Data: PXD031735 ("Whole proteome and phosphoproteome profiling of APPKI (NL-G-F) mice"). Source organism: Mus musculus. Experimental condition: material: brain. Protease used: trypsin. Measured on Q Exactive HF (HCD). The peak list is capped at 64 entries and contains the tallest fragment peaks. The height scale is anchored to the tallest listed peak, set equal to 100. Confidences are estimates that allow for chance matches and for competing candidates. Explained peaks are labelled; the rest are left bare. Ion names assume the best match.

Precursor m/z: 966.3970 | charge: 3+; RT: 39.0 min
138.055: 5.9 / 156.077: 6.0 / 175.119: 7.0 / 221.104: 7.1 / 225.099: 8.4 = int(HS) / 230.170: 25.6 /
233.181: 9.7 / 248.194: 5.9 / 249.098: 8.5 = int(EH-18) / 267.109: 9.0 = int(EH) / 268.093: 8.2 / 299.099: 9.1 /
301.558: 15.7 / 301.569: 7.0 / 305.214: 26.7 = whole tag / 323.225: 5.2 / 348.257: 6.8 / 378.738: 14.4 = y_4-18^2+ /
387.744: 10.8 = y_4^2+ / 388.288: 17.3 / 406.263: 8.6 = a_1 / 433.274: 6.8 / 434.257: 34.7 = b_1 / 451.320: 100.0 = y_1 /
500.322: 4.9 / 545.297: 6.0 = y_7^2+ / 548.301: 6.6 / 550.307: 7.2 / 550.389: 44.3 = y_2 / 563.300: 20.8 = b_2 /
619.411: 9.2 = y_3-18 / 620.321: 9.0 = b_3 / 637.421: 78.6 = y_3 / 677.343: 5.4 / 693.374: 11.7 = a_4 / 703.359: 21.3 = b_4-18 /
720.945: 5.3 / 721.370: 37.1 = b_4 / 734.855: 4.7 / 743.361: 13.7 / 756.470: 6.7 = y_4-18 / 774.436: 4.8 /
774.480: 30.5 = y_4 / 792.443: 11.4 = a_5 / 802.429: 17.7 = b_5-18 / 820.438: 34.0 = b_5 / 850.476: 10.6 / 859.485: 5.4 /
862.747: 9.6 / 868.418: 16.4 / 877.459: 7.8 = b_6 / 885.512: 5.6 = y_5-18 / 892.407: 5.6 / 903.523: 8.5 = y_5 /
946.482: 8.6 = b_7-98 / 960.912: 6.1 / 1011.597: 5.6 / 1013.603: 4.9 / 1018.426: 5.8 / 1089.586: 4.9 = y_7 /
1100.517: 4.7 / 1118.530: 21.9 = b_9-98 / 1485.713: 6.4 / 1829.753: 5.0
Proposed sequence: (+304.21)-EEGTVGS(+79.97)GDS(+79.97)S(+79.97)EEGEEHSVK(+304.21) (high, 95%)
Modifications: a TMTpro tag on the N-terminus, phosphorylation on S7, phosphorylation on S10, phosphorylation on S11 and a TMTpro tag on K20; Intensity explained: 69%; Bonds covered: 12 of 19; Organism: Mus musculus; Precursor neutral mass: 2896.169 Da; Residues whose order the peaks leave open: S7-E13, G14-E15